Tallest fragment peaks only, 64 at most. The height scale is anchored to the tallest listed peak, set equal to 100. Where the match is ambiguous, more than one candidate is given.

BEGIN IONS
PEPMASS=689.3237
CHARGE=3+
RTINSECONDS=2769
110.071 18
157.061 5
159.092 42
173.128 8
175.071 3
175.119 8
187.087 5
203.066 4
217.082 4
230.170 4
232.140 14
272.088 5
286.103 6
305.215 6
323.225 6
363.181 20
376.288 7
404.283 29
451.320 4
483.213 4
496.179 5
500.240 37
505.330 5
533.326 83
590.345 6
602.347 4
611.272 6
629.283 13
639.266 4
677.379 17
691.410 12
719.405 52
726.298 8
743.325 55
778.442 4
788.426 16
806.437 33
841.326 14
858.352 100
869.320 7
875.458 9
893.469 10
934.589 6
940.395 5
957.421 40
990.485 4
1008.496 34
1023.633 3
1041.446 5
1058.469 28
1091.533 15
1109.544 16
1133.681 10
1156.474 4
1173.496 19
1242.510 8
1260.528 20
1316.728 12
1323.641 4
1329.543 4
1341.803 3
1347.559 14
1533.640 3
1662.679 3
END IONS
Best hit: [TMTpro]-VEWSSDTVDNEHMGR
Assignment confidence: 0.99
Alternatives: none
Precursor error: -0.1 ppm | Explained intensity: 89% | Cleavages seen: 14 of 14 | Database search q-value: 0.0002 | From protein: E3 ubiquitin-protein ligase PPP1R11 (Ppp1r11, Q6MFY6) | Precursor neutral mass: 2064.949 Da | Order not shown by the fragments: none
Peak assignments: 858.352 -> y7 | 533.326 -> b2 | 743.325 -> y6 | 719.405 -> b3 | 159.092 -> imm. W | 957.421 -> y8 | 500.240 -> y4 | 1008.496 -> b6 | 806.437 -> b4 | 404.283 -> b1 | 1058.469 -> y9 | 363.181 -> y3 | 1260.528 -> y11 | 1173.496 -> y10 | 110.071 -> imm. H | 788.426 -> b4-H2O | 1109.544 -> b7 | 1091.533 -> b7-H2O | 1347.559 -> y12 | 841.326 -> y7-NH3 | 232.140 -> y2 | 629.283 -> y5 | 691.410 -> a3 | 893.469 -> b5 | 875.458 -> b5-H2O | 175.119 -> y1 | 726.298 -> y6-NH3 | 1242.510 -> y11-H2O | 376.288 -> a1 | 305.215 -> intact tag | 611.272 -> y5-H2O | 505.330 -> a2 | 157.061 -> internal SS-H2O | 940.395 -> y8-NH3 | 1041.446 -> y9-NH3 | 496.179 -> internal DNEH | 1329.543 -> y12-H2O | 1156.474 -> y10-NH3 | 203.066 -> internal SD | 990.485 -> b6-H2O | 778.442 -> a4 | 1323.641 -> b9 | 217.082 -> internal DT | 483.213 -> y4-NH3 | 1533.640 -> y13 | 1662.679 -> y14 | 175.071 -> internal SS

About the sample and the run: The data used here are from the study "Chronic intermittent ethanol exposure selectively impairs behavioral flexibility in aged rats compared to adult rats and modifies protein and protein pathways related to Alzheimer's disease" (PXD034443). The biological source of the sample is Rattus norvegicus. Conditions of this sample: material: hippocampus; time: aged (70 weeks old at start); tmt mix: ethanol gavage and water gavage rats; fraction: 12. Protein digestion was performed with trypsin. Data were collected on Q Exactive HF.